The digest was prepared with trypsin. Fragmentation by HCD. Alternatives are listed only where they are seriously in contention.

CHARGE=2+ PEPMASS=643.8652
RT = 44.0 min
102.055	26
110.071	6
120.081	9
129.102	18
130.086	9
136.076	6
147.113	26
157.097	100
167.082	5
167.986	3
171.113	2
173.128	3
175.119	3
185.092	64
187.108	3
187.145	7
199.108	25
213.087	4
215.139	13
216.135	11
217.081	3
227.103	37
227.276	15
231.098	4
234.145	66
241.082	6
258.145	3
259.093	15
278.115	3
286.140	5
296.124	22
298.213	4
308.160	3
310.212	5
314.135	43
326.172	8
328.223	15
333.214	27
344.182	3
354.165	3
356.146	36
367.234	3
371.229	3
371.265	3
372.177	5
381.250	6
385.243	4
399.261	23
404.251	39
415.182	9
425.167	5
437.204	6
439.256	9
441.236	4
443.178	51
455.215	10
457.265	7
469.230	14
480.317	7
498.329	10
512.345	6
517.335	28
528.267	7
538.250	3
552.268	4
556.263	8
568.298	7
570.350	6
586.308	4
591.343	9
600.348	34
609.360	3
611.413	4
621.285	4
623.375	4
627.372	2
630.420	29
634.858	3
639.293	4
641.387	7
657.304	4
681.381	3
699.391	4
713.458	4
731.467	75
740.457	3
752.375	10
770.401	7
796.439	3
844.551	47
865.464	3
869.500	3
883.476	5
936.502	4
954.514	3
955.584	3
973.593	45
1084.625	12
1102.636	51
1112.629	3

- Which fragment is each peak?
  * 147.113 = y1 +K
* 234.145 = y2 +S
* 333.214 = y3 +V
* 404.251 = y4 +A
* 517.335 = y5 +L
* 630.420 = y6 +L
* 731.467 = y7 +T
* 844.551 = y8 +I
* 973.593 = y9 +E
* 1102.636 = y10 +E
* 600.348 = y11^2 +P
* 185.092 = b2 +SP
* 314.135 = b3 +E
* 443.178 = b4 +E
* 556.263 = b5 +I
* 657.304 = b6 +T
* 770.401 = b7 +L
* 883.476 = b8 +L
* 954.514 = b9 +A
* 129.102 = y1-H2O
* 130.086 = y1-NH3
* 216.135 = y2-H2O
* 713.458 = y7-H2O
* 955.584 = y9-H2O
* 1084.625 = y10-H2O
* 591.343 = y11-H2O^2
* 167.082 = b2-H2O
* 296.124 = b3-H2O
* 425.167 = b4-H2O
* 538.250 = b5-H2O
* 639.293 = b6-H2O
* 865.464 = b8-H2O
* 936.502 = b9-H2O
* 157.097 = a2
* 286.140 = a3
* 415.182 = a4
* 528.267 = a5
* 634.858 = prec-H2O^2
* 171.113 = int AV
* 187.108 = int VS
* 187.145 = int IT-CO
* 199.108 = int PE-CO
* 215.139 = int IT
* 227.103 = int PE
* 231.098 = int EE-CO
* 241.082 = int EE-H2O
* 258.145 = int AVS
* 259.093 = int EE
* 298.213 = int LLA
* 310.212 = int ITL-H2O
* 326.172 = int EIT-H2O
* 328.223 = int ITL
* 344.182 = int EIT
* 354.165 = int EEI-H2O
* 356.146 = int PEE
* 371.229 = int LAVS
* 372.177 = int EEI
* 399.261 = int TLLA
* 457.265 = int EITL
* 469.230 = int PEEI
* 102.055 = imm E

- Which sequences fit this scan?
  - SPEEITLLAVSK, probability 99%

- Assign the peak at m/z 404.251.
  The ion y4 accounts for m/z 404.251: the last 4 residues (AVSK), charge 1+.

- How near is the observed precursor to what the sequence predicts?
  Expected m/z 643.8637; deviation +2.3 ppm.